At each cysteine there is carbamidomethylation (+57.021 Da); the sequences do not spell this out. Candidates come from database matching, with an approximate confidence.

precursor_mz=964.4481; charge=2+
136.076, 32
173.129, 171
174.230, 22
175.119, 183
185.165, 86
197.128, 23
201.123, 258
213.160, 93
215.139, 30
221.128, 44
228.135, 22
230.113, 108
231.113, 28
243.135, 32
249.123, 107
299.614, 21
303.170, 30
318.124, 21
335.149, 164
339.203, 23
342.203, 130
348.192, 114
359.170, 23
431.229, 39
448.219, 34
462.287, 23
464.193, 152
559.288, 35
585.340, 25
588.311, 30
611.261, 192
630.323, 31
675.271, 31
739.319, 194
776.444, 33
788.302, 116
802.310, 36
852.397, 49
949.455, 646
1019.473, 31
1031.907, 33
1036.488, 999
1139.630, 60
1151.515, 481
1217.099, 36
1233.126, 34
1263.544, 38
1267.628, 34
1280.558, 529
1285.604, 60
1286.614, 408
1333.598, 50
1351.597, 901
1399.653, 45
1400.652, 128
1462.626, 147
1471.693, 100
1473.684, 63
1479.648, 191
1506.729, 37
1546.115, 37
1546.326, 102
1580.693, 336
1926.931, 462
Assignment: SLFTQAEDSPLQFECR 99%
Mods: only the fixed ones
Error: +1.8 ppm
Backbone bonds with an ion: 14 of 15
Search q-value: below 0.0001
Residues the ladder does not order: S1-L2
Fragment ions:
175.119,y1
335.149,y2
464.193,y3
611.261,y4
739.319,y5
852.397,y6
949.455,y7
1036.488,y8
1151.515,y9
1280.558,y10
1351.597,y11
1479.648,y12
1580.693,y13
201.123,b2
348.192,b3
318.124,y2-NH3
1462.626,y12-NH3
431.229,b4-H2O
559.288,b5-H2O
630.323,b6-H2O
173.129,a2
221.128,int. FT-CO
230.113,int. TQ
231.113,int. FT-H2O
249.123,int. FT
339.203,int. PLQ
448.219,int. FTQA

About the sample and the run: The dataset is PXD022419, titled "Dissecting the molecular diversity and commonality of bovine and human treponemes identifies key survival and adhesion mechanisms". The sample: organism: Treponema phagedenis; material: cell pellet. Proteins were digested with trypsin. What were the spectra measured on? Q Exactive.